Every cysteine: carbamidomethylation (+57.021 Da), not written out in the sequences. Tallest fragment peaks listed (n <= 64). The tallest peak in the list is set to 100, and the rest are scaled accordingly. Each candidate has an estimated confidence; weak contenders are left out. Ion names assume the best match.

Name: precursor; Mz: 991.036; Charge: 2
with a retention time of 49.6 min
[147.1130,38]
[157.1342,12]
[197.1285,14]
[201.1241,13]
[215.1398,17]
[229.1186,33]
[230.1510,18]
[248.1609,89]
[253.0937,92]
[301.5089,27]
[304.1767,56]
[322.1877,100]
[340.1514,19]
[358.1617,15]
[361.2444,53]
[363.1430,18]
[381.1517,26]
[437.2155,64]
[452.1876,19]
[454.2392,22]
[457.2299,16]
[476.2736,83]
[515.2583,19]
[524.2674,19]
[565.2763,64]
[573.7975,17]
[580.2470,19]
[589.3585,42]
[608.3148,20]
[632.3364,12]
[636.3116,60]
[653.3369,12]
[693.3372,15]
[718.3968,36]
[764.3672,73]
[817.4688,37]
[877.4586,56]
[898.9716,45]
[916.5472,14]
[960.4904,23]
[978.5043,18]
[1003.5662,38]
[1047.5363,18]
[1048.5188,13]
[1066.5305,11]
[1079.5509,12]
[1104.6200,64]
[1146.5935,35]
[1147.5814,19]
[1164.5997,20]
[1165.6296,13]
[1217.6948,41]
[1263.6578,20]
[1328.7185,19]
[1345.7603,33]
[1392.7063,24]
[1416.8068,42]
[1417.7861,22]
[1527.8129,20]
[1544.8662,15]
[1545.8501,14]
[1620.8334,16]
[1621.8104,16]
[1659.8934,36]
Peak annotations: 147.1130 y1 +K, 248.1609 y2 +T, 361.2444 y3 +I, 476.2736 y4 +D, 589.3585 y5 +I, 718.3968 y6 +E, 817.4688 y7 +V, 916.5472 y8 +V, 1003.5662 y9 +S, 1104.6200 y10 +T, 1217.6948 y11 +L, 1345.7603 y12 +Q, 1416.8068 y13 +A, 1544.8662 y14 +Q, 1659.8934 y15 +D, 898.9716 y16^2+ +H, 322.1877 b3 +ALH, 437.2155 b4 +D, 565.2763 b5 +Q, 636.3116 b6 +A, 764.3672 b7 +Q, 877.4586 b8 +L, 978.5043 b9 +T, 1164.5997 b11 +SV, 1263.6578 b12 +V, 632.3364 b12^2+, 1392.7063 b13 +E, 1620.8334 b15 +ID, 230.1510 y2-H2O, 1328.7185 y12-NH3, 1527.8129 y14-NH3, 304.1767 b3-H2O, 960.4904 b9-H2O, 1047.5363 b10-H2O, 1048.5188 b10-NH3, 524.2674 b10-H2O^2+, 1146.5935 b11-H2O, 1147.5814 b11-NH3, 573.7975 b11-H2O^2+, 157.1342 a2, 608.3148 a6, 197.1285 LT-H2O internal, 201.1241 VE-CO internal, 215.1398 LT internal, 229.1186 VE internal, 253.0937 HD internal, 340.1514 EID-H2O internal, 358.1617 EID internal, 381.1517 HDQ internal, 452.1876 HDQA internal, 457.2299 VEID internal
Best match: ALHDQAQLTSVVEIDITK (99%)
Mods: none
Formula: C86H145N23O30
Calculated monoisotopic mass: 1980.0528 Da
Cleavages seen: 16 of 17
Neutral mass: 1980.057 Da
Residues the ladder does not order: A1-L2

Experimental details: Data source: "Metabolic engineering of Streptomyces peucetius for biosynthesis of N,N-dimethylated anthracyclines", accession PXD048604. The origin of the sample is Streptomyces peucetius subsp. caesius. Proteolysis: trypsin. MS2 spectra: HCD, acquired on Q Exactive HF.